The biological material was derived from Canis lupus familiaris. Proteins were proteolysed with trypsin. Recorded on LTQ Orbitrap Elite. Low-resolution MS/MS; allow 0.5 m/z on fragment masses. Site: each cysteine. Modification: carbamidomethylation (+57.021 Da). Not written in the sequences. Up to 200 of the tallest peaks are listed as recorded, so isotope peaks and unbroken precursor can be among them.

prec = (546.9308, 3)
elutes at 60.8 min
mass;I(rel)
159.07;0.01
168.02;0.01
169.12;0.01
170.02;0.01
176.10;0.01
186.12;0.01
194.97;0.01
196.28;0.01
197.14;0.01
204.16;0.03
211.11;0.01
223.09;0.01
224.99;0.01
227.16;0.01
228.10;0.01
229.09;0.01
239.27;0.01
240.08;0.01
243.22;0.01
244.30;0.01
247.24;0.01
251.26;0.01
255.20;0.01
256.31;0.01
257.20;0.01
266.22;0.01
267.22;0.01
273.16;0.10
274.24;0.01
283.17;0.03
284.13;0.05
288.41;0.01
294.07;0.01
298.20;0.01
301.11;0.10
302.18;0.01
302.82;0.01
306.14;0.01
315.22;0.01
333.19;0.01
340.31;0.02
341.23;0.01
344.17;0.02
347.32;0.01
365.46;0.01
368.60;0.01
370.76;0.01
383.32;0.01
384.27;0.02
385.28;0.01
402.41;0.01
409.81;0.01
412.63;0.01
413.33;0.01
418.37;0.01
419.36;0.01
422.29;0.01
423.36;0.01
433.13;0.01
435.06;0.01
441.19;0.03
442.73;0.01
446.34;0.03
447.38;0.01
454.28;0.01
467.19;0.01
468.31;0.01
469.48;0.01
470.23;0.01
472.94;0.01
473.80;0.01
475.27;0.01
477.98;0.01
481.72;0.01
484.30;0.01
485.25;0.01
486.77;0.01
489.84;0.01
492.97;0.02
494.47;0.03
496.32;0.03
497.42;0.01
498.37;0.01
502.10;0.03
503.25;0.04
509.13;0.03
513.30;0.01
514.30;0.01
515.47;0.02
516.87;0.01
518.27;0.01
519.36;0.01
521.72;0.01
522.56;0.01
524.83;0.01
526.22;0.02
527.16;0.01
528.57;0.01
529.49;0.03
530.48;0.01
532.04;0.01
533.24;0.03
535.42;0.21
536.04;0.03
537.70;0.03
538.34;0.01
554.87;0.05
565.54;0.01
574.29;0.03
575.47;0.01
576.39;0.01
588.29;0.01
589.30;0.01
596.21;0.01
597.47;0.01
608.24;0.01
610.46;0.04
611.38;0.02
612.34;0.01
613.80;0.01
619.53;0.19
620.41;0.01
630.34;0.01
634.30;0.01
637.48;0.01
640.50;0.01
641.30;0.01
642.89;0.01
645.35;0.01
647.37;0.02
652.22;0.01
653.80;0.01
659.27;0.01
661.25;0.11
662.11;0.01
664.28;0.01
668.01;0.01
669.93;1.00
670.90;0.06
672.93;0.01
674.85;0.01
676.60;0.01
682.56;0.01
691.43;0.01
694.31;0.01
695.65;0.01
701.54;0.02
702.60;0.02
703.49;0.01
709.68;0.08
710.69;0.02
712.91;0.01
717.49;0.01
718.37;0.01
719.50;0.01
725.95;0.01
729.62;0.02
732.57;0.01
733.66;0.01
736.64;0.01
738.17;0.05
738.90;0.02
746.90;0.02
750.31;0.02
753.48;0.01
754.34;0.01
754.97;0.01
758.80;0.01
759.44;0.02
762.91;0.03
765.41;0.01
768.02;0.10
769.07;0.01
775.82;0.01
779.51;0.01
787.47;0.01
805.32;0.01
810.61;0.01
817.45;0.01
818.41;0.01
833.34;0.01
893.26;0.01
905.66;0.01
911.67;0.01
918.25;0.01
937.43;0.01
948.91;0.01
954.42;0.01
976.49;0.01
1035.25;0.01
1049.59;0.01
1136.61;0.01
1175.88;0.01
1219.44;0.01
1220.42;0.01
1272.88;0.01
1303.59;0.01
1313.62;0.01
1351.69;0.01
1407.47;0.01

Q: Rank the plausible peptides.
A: NWTEYKDQGAIEGK
Confidence: high

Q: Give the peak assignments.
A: [(204.16, "y2+"), (273.16, "a2+"), (283.17, "b2-H2O+"), (284.13, "b2-NH3+"), (301.11, "b2+"), (384.27, "b3-H2O+"), (385.28, "b3-H2O+ 13C"), (446.34, "y4+"), (447.38, "y4+ 13C"), (509.13, "y13+++"), (533.24, "b8++"), (554.87, "y10++"), (574.29, "y6+"), (575.47, "y6+ 13C"), (610.46, "y11-H2O++"), (619.53, "y11++"), (661.25, "y12-H2O++ or y12-NH3++"), (669.93, "y12++"), (709.68, "b12-H2O++ or b12-NH3++"), (746.90, "b13++"), (762.91, "y13++")]